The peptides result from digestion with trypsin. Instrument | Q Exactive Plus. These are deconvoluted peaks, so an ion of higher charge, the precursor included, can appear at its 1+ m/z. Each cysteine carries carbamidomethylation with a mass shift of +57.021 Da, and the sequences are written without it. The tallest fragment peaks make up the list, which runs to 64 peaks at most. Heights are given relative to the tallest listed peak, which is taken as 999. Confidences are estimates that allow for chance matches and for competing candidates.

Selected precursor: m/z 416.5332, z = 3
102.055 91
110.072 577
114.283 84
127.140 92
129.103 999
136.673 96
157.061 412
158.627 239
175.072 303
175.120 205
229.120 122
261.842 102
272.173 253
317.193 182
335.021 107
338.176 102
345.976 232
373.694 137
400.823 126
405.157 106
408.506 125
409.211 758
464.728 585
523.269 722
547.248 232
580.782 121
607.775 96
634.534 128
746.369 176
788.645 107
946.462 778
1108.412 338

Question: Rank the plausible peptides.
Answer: SDVQ[Deamidated]AAKDDAAR
Assignment confidence: secure

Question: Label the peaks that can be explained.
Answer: {"175.072": "a_2", "175.120": "y_1", "229.120": "int(VQ[Deamidated])", "317.193": "y_3", "338.176": "y_6++", "373.694": "y_7++", "409.211": "y_8++", "464.728": "y_9-H2O++", "523.269": "y_10++", "547.248": "y_5", "580.782": "y_11++", "946.462": "y_9"}

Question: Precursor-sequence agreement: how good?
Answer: We calculate m/z 416.5336, so the error is -1.0 ppm.

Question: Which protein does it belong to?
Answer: Major outer membrane lipoprotein Lpp (lpp, P69778), residues 53 to 64.